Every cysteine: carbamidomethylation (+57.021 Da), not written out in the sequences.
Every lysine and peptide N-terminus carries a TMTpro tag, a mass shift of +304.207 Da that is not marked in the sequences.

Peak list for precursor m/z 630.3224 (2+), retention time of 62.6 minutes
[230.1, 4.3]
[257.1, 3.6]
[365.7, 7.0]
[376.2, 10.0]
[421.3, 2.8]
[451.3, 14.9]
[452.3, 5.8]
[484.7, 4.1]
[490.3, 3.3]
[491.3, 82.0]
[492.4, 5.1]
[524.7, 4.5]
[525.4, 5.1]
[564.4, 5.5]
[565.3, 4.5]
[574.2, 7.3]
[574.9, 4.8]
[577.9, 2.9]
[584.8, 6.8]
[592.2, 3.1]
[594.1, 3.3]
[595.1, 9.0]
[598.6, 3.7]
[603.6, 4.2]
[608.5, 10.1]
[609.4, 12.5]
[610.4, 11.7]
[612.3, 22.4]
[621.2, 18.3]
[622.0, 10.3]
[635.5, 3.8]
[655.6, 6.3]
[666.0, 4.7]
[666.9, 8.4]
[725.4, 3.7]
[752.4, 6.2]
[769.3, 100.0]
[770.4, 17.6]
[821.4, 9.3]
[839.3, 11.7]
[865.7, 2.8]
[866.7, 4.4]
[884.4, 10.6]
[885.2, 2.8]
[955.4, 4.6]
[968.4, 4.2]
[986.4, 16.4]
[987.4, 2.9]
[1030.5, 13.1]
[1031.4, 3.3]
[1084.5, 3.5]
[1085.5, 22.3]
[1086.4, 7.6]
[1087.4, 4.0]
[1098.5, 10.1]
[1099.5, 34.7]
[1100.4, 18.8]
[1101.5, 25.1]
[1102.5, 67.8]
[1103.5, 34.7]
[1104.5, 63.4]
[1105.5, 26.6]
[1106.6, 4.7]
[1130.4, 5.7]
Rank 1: ADTCSFVR
Posterior probability: 99%
Molecular formula: C47[13C]7H87N13[15N]2O17S | Calculated mass: 1258.6301 Da | Explained intensity: 39% | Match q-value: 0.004 | Measured neutral mass: 1258.630 Da | Residues the ladder does not order: C4-S5
Identified fragments: y_3 = 421.3, y_6 = 769.3, y_7 = 884.4, b_1 = 376.2, b_2 = 491.3, b_3 = 592.2, b_5 = 839.3, b_6 = 986.4, b_7 = 1085.5, y_2-17 = 257.1, y_4-18 = 490.3, b_5-18 = 821.4, b_6-18 = 968.4, a_3 = 564.4, prec-18^2 = 621.2, b_2 iso1 = 492.4, y_6 iso1 = 770.4, y_7 iso1 = 885.2, b_6 iso1 = 987.4, b_7 iso1 = 1086.4

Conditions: organism=Homo sapiens. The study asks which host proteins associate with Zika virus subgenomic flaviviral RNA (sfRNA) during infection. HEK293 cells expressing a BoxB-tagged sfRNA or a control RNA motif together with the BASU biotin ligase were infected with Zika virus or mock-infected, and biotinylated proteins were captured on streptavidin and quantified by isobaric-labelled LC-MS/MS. Peptides were produced with trypsin as the protease. The mass spectrometer used was Q Exactive HF, with CID as the fragmentation method. MS2 resolution: low (0.5 m/z tolerance).